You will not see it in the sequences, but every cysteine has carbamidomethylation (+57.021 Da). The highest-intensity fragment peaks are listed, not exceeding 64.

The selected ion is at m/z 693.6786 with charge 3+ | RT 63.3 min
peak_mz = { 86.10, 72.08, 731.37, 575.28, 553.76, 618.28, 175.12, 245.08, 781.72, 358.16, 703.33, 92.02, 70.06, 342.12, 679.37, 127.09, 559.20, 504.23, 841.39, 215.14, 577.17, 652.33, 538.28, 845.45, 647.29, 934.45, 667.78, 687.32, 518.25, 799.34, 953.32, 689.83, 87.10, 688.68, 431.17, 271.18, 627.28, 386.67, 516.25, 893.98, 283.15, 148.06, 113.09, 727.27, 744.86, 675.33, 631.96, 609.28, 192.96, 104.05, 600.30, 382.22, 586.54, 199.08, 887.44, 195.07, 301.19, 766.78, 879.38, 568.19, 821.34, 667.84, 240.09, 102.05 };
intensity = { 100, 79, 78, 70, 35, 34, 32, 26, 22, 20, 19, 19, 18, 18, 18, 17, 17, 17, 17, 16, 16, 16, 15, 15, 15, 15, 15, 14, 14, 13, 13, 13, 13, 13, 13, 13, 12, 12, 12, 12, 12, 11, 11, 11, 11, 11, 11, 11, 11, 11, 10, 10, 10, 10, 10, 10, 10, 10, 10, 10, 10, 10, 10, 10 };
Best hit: ATLHNPDEIDELGVAVDDR (0.90)
Mods: none; Chemical formula: C87H139N25O34; Calculated monoisotopic mass: 2077.9916 Da; Error: +10.7 ppm; Backbone bonds with an ion: 7 of 18; Protein match: DNA ligase (ligA, I3R8X3); Position in protein: 377-395; Protein's organism: Haloferax mediterranei; Order not shown by the fragments: A1-D10, V16-D18
Interpreted peaks:
  175.12 y1 +R
  504.23 y4 +VDD
  575.28 y5 +A
  731.37 y7 +GV
  553.76 b10++
  618.28 b11++ +E
  703.33 b13++ +LG
  609.28 b11-H2O++
  358.16 DEI internal
  72.08 imm V
  86.10 imm L/I
  102.05 imm E
  87.10 imm L/I M+1

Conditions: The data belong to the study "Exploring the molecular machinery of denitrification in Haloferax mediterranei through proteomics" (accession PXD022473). organism=Haloferax mediterranei ATCC 33500. The protease used was trypsin. The technique used to fragment the peptides was CID.